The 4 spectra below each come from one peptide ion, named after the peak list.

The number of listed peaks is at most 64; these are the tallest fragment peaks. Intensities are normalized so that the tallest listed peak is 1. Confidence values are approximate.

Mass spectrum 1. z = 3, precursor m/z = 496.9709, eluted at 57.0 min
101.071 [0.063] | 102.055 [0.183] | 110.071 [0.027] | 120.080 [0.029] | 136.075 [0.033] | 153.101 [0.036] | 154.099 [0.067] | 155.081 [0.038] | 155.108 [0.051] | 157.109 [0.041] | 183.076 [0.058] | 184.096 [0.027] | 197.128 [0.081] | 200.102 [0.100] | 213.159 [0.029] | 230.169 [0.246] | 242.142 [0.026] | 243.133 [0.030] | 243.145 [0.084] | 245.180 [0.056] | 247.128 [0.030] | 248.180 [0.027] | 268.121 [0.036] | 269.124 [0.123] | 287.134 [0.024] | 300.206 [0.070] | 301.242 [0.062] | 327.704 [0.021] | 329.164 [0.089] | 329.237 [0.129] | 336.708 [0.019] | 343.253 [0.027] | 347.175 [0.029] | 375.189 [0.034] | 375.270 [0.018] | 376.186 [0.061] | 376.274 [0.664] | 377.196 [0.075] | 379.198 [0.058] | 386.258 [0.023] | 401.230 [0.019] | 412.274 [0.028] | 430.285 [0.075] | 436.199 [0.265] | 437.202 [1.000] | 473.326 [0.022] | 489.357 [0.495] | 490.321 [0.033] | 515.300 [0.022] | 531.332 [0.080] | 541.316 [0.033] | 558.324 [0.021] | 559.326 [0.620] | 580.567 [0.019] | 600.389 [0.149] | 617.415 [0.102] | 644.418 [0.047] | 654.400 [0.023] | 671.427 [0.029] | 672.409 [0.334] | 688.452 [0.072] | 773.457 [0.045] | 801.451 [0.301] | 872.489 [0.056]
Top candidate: (tmt)-VTELEAQLK(tmt), 0.99
Elemental formula: C61[13C]8H119N13[15N]2O20; Theoretical neutral mass: 1487.8965 Da; Share of listed intensity explained: 59%; Backbone bonds with an ion: 8 of 8; Source protein: Nuclear mitotic apparatus protein 1 (Numa1, E9Q7G0)
Peaks accounted for:
101.071 [0.063] "imm. Q" | 102.055 [0.183] "imm. E" | 110.071 [0.027] "none" | 120.080 [0.029] "none" | 136.075 [0.033] "none" | 153.101 [0.036] "none" | 154.099 [0.067] "none" | 155.081 [0.038] "none" | 155.108 [0.051] "none" | 157.109 [0.041] "none" | 183.076 [0.058] "none" | 184.096 [0.027] "none" | 197.128 [0.081] "none" | 200.102 [0.100] "int AQ" | 213.159 [0.029] "none" | 230.169 [0.246] "cleaved tag" | 242.142 [0.026] "none" | 243.133 [0.030] "int EL" | 243.145 [0.084] "none" | 245.180 [0.056] "y2++" | 247.128 [0.030] "none" | 248.180 [0.027] "none" | 268.121 [0.036] "none" | 269.124 [0.123] "none" | 287.134 [0.024] "none" | 300.206 [0.070] "none" | 301.242 [0.062] "a1+" | 327.704 [0.021] "none" | 329.164 [0.089] "none" | 329.237 [0.129] "b1+" | 336.708 [0.019] "none" | 343.253 [0.027] "none" | 347.175 [0.029] "none" | 375.189 [0.034] "none" | 375.270 [0.018] "none" | 376.186 [0.061] "none" | 376.274 [0.664] "y1+" | 377.196 [0.075] "none" | 379.198 [0.058] "none" | 386.258 [0.023] "none" | 401.230 [0.019] "none" | 412.274 [0.028] "b2-H2O+" | 430.285 [0.075] "b2+" | 436.199 [0.265] "none" | 437.202 [1.000] "none" | 473.326 [0.022] "none" | 489.357 [0.495] "y2+" | 490.321 [0.033] "none" | 515.300 [0.022] "none" | 531.332 [0.080] "a3+" | 541.316 [0.033] "b3-H2O+" | 558.324 [0.021] "none" | 559.326 [0.620] "b3+" | 580.567 [0.019] "none" | 600.389 [0.149] "y3-NH3+" | 617.415 [0.102] "y3+" | 644.418 [0.047] "a4+" | 654.400 [0.023] "b4-H2O+" | 671.427 [0.029] "y4-NH3+" | 672.409 [0.334] "b4+" | 688.452 [0.072] "y4+" | 773.457 [0.045] "a5+" | 801.451 [0.301] "b5+" | 872.489 [0.056] "b6+"

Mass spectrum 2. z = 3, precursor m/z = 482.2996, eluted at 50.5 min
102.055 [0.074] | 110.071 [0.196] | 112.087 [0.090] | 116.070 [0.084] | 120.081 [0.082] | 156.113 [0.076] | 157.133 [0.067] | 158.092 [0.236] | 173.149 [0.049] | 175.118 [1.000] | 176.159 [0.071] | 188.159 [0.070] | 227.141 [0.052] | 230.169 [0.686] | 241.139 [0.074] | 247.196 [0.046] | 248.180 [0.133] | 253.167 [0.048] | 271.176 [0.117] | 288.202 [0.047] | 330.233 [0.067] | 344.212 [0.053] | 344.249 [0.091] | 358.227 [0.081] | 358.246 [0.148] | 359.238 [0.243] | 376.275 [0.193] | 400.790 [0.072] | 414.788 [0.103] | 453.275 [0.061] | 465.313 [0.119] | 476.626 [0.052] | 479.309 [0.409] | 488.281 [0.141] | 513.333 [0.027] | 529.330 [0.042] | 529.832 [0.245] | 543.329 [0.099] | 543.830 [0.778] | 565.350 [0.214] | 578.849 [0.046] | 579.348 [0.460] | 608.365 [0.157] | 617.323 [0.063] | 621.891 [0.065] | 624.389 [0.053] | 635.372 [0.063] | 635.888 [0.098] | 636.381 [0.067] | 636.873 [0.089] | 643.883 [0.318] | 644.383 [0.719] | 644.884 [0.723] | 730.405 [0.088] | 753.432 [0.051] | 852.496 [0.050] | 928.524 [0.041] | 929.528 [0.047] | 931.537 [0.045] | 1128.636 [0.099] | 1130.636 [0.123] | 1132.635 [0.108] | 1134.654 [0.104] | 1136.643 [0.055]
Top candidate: (tmt)-QK(tmt)LEEALR, 0.99
Elemental formula: C58[13C]8H115N15[15N]2O18; Theoretical neutral mass: 1443.8815 Da; Share of listed intensity explained: 49%; Backbone bonds with an ion: 7 of 7; Source protein: Ras association domain-containing protein 5 (Rassf5, Q5EBH1)
Peaks accounted for:
102.055 [0.074] "imm. E" | 110.071 [0.196] "none" | 112.087 [0.090] "imm. R-NH3" | 116.070 [0.084] "none" | 120.081 [0.082] "none" | 156.113 [0.076] "none" | 157.133 [0.067] "none" | 158.092 [0.236] "y1-NH3+" | 173.149 [0.049] "none" | 175.118 [1.000] "y1+" | 176.159 [0.071] "none" | 188.159 [0.070] "none" | 227.141 [0.052] "none" | 230.169 [0.686] "cleaved tag" | 241.139 [0.074] "none" | 247.196 [0.046] "none" | 248.180 [0.133] "none" | 253.167 [0.048] "none" | 271.176 [0.117] "y2-NH3+" | 288.202 [0.047] "y2+" | 330.233 [0.067] "a1+" | 344.212 [0.053] "none" | 344.249 [0.091] "none" | 358.227 [0.081] "b1+" | 358.246 [0.148] "b2++" | 359.238 [0.243] "y3+" | 376.275 [0.193] "none" | 400.790 [0.072] "none" | 414.788 [0.103] "b3++" | 453.275 [0.061] "none" | 465.313 [0.119] "none" | 476.626 [0.052] "p-NH3+++" | 479.309 [0.409] "b4++" | 488.281 [0.141] "y4+" | 513.333 [0.027] "none" | 529.330 [0.042] "none" | 529.832 [0.245] "none" | 543.329 [0.099] "none" | 543.830 [0.778] "b5++" | 565.350 [0.214] "none" | 578.849 [0.046] "none" | 579.348 [0.460] "b6++" | 608.365 [0.157] "none" | 617.323 [0.063] "y5+" | 621.891 [0.065] "none" | 624.389 [0.053] "none" | 635.372 [0.063] "none" | 635.888 [0.098] "b7++" | 636.381 [0.067] "none" | 636.873 [0.089] "none" | 643.883 [0.318] "none" | 644.383 [0.719] "none" | 644.884 [0.723] "none" | 730.405 [0.088] "y6+" | 753.432 [0.051] "none" | 852.496 [0.050] "none" | 928.524 [0.041] "none" | 929.528 [0.047] "none" | 931.537 [0.045] "none" | 1128.636 [0.099] "none" | 1130.636 [0.123] "none" | 1132.635 [0.108] "none" | 1134.654 [0.104] "none" | 1136.643 [0.055] "none"

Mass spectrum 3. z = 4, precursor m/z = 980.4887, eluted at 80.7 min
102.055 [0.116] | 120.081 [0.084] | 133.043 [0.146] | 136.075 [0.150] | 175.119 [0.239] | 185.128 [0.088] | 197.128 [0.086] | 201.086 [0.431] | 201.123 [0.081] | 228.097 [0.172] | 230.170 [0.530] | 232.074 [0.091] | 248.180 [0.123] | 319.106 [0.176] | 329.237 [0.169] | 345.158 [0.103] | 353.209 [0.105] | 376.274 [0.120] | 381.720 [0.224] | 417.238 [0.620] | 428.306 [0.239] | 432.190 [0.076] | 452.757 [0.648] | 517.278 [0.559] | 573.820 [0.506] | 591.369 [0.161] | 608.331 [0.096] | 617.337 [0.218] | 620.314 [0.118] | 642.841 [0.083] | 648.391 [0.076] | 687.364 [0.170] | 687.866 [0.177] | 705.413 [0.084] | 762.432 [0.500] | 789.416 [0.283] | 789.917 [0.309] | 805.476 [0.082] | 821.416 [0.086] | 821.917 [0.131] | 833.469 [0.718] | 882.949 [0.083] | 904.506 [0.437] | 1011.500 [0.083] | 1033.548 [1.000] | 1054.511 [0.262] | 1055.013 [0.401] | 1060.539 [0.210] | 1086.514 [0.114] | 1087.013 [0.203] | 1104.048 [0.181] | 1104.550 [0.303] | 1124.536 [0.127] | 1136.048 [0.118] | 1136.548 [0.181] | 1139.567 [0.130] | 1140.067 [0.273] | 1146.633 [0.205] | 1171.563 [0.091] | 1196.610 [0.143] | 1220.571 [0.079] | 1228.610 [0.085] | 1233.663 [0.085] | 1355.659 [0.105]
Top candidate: (tmt)-VVYGGGAAEISC(cam)ALAVSQEADK(tmt)C(cam)PTLEQYAM(ox)R, 0.99
Elemental formula: C162[13C]8H274N42[15N]2O55S3; Theoretical neutral mass: 3917.9367 Da; Share of listed intensity explained: 63%; Backbone bonds with an ion: 17 of 31; Source protein: T-complex protein 1 subunit epsilon (Cct5, P80316)
Peaks accounted for:
102.055 [0.116] "imm. E" | 120.081 [0.084] "none" | 133.043 [0.146] "imm. C(cam)" | 136.075 [0.150] "imm. Y" | 175.119 [0.239] "y1+" | 185.128 [0.088] "none" | 197.128 [0.086] "none" | 201.086 [0.431] "none" | 201.123 [0.081] "none" | 228.097 [0.172] "none" | 230.170 [0.530] "cleaved tag" | 232.074 [0.091] "none" | 248.180 [0.123] "none" | 319.106 [0.176] "int SC(cam)A" | 329.237 [0.169] "b1+" | 345.158 [0.103] "int C(cam)AL" | 353.209 [0.105] "none" | 376.274 [0.120] "none" | 381.720 [0.224] "none" | 417.238 [0.620] "none" | 428.306 [0.239] "b2+" | 432.190 [0.076] "int ISC(cam)A" | 452.757 [0.648] "none" | 517.278 [0.559] "none" | 573.820 [0.506] "none" | 591.369 [0.161] "b3+" | 608.331 [0.096] "none" | 617.337 [0.218] "none" | 620.314 [0.118] "y5-CH4SO+" | 642.841 [0.083] "none" | 648.391 [0.076] "b4+" | 687.364 [0.170] "none" | 687.866 [0.177] "none" | 705.413 [0.084] "b5+" | 762.432 [0.500] "b6+" | 789.416 [0.283] "y11-CH4SO++" | 789.917 [0.309] "y11-CH4SO++ iso1" | 805.476 [0.082] "a7+" | 821.416 [0.086] "y11++" | 821.917 [0.131] "y11++ iso1" | 833.469 [0.718] "b7+" | 882.949 [0.083] "none" | 904.506 [0.437] "b8+" | 1011.500 [0.083] "none" | 1033.548 [1.000] "b9+" | 1054.511 [0.262] "y16-CH4SO++" | 1055.013 [0.401] "y16-CH4SO++ iso1" | 1060.539 [0.210] "y9-CH4SO+" | 1086.514 [0.114] "y16++" | 1087.013 [0.203] "y16++ iso1" | 1104.048 [0.181] "y17-CH4SO++" | 1104.550 [0.303] "y17-CH4SO++ iso1" | 1124.536 [0.127] "y9+" | 1136.048 [0.118] "y17++" | 1136.548 [0.181] "y17++ iso1" | 1139.567 [0.130] "y18-CH4SO++" | 1140.067 [0.273] "y18-CH4SO++ iso1" | 1146.633 [0.205] "b10+" | 1171.563 [0.091] "y18++" | 1196.610 [0.143] "none" | 1220.571 [0.079] "y10-CH4SO+" | 1228.610 [0.085] "none" | 1233.663 [0.085] "b11+" | 1355.659 [0.105] "none"

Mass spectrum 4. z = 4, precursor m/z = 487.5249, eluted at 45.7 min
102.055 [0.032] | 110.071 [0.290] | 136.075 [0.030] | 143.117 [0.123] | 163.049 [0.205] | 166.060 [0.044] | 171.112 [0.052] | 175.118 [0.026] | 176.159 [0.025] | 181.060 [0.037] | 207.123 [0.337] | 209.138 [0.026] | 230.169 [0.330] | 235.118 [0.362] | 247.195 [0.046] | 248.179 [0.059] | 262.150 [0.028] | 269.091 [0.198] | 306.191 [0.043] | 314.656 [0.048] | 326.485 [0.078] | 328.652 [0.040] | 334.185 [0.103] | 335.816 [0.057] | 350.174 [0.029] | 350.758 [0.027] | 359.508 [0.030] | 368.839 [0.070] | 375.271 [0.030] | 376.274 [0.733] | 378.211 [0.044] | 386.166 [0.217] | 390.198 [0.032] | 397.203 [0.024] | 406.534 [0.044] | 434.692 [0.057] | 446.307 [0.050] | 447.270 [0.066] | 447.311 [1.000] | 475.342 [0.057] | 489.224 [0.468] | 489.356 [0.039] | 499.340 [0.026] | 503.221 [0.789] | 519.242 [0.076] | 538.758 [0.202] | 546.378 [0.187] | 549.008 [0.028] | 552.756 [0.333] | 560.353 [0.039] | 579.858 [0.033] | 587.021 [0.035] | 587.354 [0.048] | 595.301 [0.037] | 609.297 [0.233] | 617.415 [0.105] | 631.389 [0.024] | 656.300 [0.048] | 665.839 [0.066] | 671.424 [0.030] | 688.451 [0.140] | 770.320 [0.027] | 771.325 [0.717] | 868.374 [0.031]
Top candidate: (tmt)-C(cam)EHDPHVLLAVAK(tmt), 0.99
Elemental formula: C81[13C]8H145N21[15N]2O23S; Theoretical neutral mass: 1946.0813 Da; Share of listed intensity explained: 74%; Backbone bonds with an ion: 12 of 12; Source protein: Pre-mRNA-processing factor 6 (Prpf6, Q91YR7)
Peaks accounted for:
102.055 [0.032] "imm. E" | 110.071 [0.290] "imm. H" | 136.075 [0.030] "none" | 143.117 [0.123] "int AV-CO" | 163.049 [0.205] "none" | 166.060 [0.044] "none" | 171.112 [0.052] "int AV" | 175.118 [0.026] "none" | 176.159 [0.025] "none" | 181.060 [0.037] "none" | 207.123 [0.337] "int PH-CO" | 209.138 [0.026] "none" | 230.169 [0.330] "cleaved tag" | 235.118 [0.362] "int PH" | 247.195 [0.046] "none" | 248.179 [0.059] "none" | 262.150 [0.028] "none" | 269.091 [0.198] "none" | 306.191 [0.043] "none" | 314.656 [0.048] "none" | 326.485 [0.078] "none" | 328.652 [0.040] "b3++" | 334.185 [0.103] "int PHV" | 335.816 [0.057] "b6+++" | 350.174 [0.029] "none" | 350.758 [0.027] "none" | 359.508 [0.030] "none" | 368.839 [0.070] "b7+++" | 375.271 [0.030] "none" | 376.274 [0.733] "y1+" | 378.211 [0.044] "none" | 386.166 [0.217] "b4++" | 390.198 [0.032] "b1+" | 397.203 [0.024] "none" | 406.534 [0.044] "b8+++" | 434.692 [0.057] "b5++" | 446.307 [0.050] "none" | 447.270 [0.066] "int PHVL" | 447.311 [1.000] "y2+" | 475.342 [0.057] "none" | 489.224 [0.468] "none" | 489.356 [0.039] "none" | 499.340 [0.026] "none" | 503.221 [0.789] "b6++" | 519.242 [0.076] "b2+" | 538.758 [0.202] "none" | 546.378 [0.187] "y3+" | 549.008 [0.028] "none" | 552.756 [0.333] "b7++" | 560.353 [0.039] "int PHVLL" | 579.858 [0.033] "none" | 587.021 [0.035] "none" | 587.354 [0.048] "none" | 595.301 [0.037] "none" | 609.297 [0.233] "b8++" | 617.415 [0.105] "y4+" | 631.389 [0.024] "int PHVLLA" | 656.300 [0.048] "b3+" | 665.839 [0.066] "b9++" | 671.424 [0.030] "none" | 688.451 [0.140] "none" | 770.320 [0.027] "none" | 771.325 [0.717] "b4+" | 868.374 [0.031] "b5+"

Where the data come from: Source organism: Mus musculus. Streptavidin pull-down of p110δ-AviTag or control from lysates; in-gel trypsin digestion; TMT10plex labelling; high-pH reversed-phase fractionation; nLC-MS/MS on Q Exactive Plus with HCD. Experimental condition: material: CD4+ T cell blasts; extract: streptavidin affinity purification; mixed: p110δ-AviTag vs control pull-down, unstimulated vs TCR-stimulated. The enzyme used for digestion was trypsin. Instrument: Q Exactive Plus, HCD.